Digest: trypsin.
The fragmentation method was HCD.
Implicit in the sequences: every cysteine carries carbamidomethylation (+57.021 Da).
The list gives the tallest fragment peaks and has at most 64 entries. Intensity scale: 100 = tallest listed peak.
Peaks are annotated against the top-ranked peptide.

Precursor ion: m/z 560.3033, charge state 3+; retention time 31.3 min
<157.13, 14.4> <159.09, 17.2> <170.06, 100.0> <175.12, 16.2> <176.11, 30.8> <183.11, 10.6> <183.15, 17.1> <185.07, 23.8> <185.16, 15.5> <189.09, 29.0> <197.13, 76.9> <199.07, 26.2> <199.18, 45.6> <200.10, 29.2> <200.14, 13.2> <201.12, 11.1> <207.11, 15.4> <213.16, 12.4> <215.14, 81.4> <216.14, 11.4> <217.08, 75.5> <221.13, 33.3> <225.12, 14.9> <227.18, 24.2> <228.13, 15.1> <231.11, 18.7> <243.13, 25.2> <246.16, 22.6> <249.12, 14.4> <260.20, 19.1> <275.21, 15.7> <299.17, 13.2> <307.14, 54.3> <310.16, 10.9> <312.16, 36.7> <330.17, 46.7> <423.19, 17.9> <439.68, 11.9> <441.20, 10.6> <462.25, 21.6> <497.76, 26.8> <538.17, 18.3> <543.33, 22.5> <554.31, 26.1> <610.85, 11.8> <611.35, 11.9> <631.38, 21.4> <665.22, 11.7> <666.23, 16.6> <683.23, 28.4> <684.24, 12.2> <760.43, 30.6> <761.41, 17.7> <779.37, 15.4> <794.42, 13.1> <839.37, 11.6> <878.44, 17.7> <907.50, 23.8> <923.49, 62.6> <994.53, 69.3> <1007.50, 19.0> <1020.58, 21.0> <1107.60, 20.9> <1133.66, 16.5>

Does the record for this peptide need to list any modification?
The answer is no.

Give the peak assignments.
y2 +KK 275.21 | y5 +NEI 631.38 | y6 +E 760.43 | y7 +Y 923.49 | y7^2+ 462.25 | y8 +A 994.53 | y8^2+ 497.76 | y9 +L 1107.60 | y9^2+ 554.31 | y10^2+ +L 610.85 | b2 +EL 243.13 | b3 +S 330.17 | b2-H2O 225.12 | b3-H2O 312.16 | b4-H2O 441.20 | a2 215.14 | a2 13C 216.14 | y10^2+ 13C 611.35

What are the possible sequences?
ELSELLAYENEIKK
ID confidence: near certain

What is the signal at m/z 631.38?
The peak at m/z 631.38 is assigned to y5, which represents the last 5 residues (NEIKK), charge 1+.

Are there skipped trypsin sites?
missed=1; after K13.

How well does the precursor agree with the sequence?
The mass error is +3.3 ppm, as the calculated m/z is 560.3014.